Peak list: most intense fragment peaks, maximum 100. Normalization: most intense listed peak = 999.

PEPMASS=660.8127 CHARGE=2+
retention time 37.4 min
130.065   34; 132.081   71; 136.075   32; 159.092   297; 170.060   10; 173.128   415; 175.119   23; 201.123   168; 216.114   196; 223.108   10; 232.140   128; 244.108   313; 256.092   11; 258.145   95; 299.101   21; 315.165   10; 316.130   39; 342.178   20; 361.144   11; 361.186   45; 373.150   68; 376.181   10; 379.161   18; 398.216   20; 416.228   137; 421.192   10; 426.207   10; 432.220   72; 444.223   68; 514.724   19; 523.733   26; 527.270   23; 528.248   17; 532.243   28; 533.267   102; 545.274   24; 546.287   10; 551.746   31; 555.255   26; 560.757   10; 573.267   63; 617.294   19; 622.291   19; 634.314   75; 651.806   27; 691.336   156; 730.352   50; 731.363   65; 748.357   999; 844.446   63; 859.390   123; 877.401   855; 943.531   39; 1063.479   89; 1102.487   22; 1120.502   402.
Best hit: SLGWEGGTTAEGR
How sure: confident
Molecular formula: C55H85N17O21 | Calculated mass: 1319.6106 Da | Precursor mass error: +0.2 ppm | Matched intensity: 90% | Bond coverage: 12 of 12 | Protein's organism: Homo sapiens | Residues the ladder does not order: none
Explained peaks: {"159.092": "immonium W", "173.128": "a2+", "175.119": "y1+", "201.123": "b2+", "216.114": "GW-CO internal", "232.140": "y2+", "244.108": "GW internal", "258.145": "b3+", "316.130": "WE internal", "361.186": "y3+", "373.150": "GWE internal", "416.228": "a4+", "432.220": "y4+", "444.223": "b4+", "523.733": "y10-NH3++", "532.243": "y10++", "533.267": "y5+", "545.274": "a5+", "551.746": "y11-H2O++", "555.255": "b5-H2O+", "560.757": "y11++", "573.267": "b5+", "617.294": "y12++", "634.314": "y6+", "651.806": "p-H2O++", "691.336": "y7+", "730.352": "y8-H2O+", "748.357": "y8+", "859.390": "y9-H2O+", "877.401": "y9+", "1063.479": "y10+", "1102.487": "y11-H2O+", "1120.502": "y11+"}

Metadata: Sample: Homo sapiens. Frag. method: HCD.